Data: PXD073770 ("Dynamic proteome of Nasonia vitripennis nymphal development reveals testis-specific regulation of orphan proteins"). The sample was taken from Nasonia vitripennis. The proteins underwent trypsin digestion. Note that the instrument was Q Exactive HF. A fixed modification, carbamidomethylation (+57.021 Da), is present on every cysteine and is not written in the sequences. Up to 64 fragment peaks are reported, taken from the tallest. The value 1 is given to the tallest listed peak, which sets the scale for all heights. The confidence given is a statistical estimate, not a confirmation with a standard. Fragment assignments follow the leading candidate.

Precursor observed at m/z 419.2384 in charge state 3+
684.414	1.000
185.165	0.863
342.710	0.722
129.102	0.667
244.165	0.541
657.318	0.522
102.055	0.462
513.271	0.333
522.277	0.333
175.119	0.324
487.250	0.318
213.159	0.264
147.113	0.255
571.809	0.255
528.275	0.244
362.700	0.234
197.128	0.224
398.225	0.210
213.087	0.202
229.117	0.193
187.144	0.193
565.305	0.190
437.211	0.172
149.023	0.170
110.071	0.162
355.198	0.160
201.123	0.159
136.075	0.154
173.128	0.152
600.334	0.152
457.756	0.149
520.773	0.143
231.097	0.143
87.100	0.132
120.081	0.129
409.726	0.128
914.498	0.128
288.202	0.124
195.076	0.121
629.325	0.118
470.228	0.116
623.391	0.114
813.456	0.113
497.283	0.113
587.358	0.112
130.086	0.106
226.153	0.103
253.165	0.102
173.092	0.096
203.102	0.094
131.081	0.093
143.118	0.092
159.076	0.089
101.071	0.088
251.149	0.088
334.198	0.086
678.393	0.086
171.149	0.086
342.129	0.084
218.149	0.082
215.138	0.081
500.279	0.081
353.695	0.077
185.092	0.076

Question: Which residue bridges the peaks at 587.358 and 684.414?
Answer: The difference is 97.056, which corresponds to proline (P), residue mass 97.053.

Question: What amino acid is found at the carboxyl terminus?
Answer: R (arginine).

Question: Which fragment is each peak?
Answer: 175.119 (y1+), 288.202 (y2+), 587.358 (y5+), 684.414 (y6+), 342.710 (y6++), 813.456 (y7+), 914.498 (y8+), 457.756 (y8++), 522.277 (y9++), 571.809 (y10++), 213.159 (b2+), 334.198 (y6-NH3++), 398.225 (y7-H2O++), 513.271 (y9-H2O++), 185.165 (a2+), 102.055 (imm E)

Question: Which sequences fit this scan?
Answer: IVETEPGKNLR [near certain, 99%]
Further peaks fit a co-eluting peptide: LREEELNEPK [z=3] - 147.113 (y1+), 244.165 (y2+), 487.250 (y4+), 528.275 (b4+), 600.334 (y5+), 657.318 (b5+)